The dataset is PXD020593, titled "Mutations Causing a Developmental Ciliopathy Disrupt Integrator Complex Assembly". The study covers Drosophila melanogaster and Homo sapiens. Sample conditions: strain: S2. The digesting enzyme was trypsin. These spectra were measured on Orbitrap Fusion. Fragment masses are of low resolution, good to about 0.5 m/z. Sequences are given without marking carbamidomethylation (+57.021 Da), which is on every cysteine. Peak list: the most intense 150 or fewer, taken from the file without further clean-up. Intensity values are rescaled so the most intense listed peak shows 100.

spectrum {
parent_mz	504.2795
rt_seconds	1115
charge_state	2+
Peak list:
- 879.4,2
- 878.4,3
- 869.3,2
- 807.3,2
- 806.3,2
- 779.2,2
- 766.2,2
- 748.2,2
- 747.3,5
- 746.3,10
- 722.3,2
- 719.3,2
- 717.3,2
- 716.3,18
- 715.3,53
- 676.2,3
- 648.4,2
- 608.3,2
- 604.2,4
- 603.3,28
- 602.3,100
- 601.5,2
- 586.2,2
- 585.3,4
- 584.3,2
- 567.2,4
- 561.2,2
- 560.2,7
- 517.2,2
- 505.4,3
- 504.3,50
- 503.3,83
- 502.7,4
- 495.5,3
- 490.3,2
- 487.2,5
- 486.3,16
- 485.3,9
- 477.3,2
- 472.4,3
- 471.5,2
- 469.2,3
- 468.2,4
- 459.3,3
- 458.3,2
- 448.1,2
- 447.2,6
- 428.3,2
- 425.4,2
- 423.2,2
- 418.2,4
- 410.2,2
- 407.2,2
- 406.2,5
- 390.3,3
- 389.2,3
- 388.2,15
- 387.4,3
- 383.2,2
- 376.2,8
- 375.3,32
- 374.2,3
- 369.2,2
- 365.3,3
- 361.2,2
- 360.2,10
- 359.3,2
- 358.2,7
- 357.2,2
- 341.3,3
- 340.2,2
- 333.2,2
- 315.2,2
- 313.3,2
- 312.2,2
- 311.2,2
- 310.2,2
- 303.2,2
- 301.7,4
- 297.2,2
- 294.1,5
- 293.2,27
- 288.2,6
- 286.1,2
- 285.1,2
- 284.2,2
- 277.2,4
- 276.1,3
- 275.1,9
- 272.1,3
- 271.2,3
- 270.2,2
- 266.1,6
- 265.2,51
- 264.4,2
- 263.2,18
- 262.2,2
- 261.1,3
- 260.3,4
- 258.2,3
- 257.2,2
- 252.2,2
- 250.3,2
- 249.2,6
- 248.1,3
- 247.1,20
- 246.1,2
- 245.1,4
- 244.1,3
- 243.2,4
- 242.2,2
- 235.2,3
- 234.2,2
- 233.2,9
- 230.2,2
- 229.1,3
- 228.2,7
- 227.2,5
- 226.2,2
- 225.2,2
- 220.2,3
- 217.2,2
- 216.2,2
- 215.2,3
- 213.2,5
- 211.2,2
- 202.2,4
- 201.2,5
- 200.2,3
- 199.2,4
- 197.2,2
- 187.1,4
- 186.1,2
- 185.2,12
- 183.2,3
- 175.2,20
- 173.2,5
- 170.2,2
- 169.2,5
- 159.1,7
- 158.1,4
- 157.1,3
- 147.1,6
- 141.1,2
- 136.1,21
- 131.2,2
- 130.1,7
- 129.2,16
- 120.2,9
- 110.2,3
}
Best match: EYIVQSLR, 99%
Elemental formula: C45H74N12O14 | Precursor error: -0.3 ppm | Share of listed intensity explained: 42% | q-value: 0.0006 | Neutral mass: 1006.544 Da | Order not fixed by the main ion series: E1-Y2, V4-Q5
What each peak is: 136.1: imm. Y | 157.1: y1-H2O | 175.2: y1 | 265.2: a2 | 271.2: y2-NH3 | 275.1: b2-H2O | 288.2: y2 | 293.2: b2 | 357.2: y3-H2O | 375.3: y3 | 376.2: y3 iso1 | 388.2: b3-H2O | 389.2: b3-H2O iso1 | 406.2: b3 | 407.2: b3 iso1 | 485.3: y4-H2O | 486.3: y4-NH3 | 602.3: y5 | 603.3: y5 iso1 | 715.3: y6 | 716.3: y6 iso1